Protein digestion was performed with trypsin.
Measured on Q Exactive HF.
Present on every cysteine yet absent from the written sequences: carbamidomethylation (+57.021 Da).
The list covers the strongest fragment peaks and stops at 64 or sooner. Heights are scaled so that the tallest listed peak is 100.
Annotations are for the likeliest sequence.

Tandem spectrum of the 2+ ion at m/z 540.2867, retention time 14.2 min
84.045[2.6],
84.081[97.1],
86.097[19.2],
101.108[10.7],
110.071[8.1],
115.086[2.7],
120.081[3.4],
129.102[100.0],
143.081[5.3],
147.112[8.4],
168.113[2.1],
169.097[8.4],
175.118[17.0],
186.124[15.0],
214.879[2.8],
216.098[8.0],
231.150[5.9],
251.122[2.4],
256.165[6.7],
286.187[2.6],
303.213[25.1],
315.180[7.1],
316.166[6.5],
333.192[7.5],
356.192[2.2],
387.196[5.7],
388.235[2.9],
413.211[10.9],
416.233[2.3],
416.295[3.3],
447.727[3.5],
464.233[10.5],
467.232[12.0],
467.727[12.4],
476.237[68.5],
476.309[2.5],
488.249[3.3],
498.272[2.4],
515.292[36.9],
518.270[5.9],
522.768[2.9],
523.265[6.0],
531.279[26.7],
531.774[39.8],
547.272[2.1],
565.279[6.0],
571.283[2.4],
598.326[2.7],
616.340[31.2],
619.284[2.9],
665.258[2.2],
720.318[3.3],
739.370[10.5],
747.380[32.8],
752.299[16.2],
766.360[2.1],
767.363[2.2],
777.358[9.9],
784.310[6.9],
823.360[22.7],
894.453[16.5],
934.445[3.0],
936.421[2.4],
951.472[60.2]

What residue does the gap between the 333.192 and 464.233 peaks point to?
Observed 131.041, residue mass 131.040, matched to methionine (M).

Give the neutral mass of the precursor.
The calculation (m/z − 1.00728) × 2 returns 1078.559 Da.

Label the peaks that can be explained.
84.08 is immonium K-NH3, 101.11 is a1, 120.08 is immonium F, 129.10 is y1-H2O, 147.11 is y1, 168.11 is b2-H2O, 169.10 is b2-NH3, 186.12 is b2, 286.19 is y2-NH3, 303.21 is y2, 315.18 is b3-H2O, 316.17 is b3-NH3, 333.19 is b3, 447.73 is y7(2+), 464.23 is b4, 467.23 is b8(2+), 467.73 is y8-NH3(2+), 476.24 is y8(2+), 515.29 is y4, 531.28 is precursor-H2O(2+), 531.77 is precursor-NH3(2+), 547.27 is b5-H2O, 565.28 is b5, 598.33 is y5-H2O, 616.34 is y5, 747.38 is y6, 777.36 is b7, 894.45 is y7, 934.45 is y8-NH3, 951.47 is y8

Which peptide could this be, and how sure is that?
KGFMTPDRK
Certainty: high, 99%
Could also be: nothing close

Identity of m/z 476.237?
Identity of m/z 476.237: y8(2+) - the last 8 residues (GFMTPDRK), charge 2+.

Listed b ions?
b2, b3, b4, b5, b7 and b8.

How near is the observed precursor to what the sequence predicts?
The calculated m/z is 540.2870, so the error is -0.5 ppm.

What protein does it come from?
Troponin I (A0A7M7J2I9), residues 42 to 50; it is shared, with other genes numbering 23.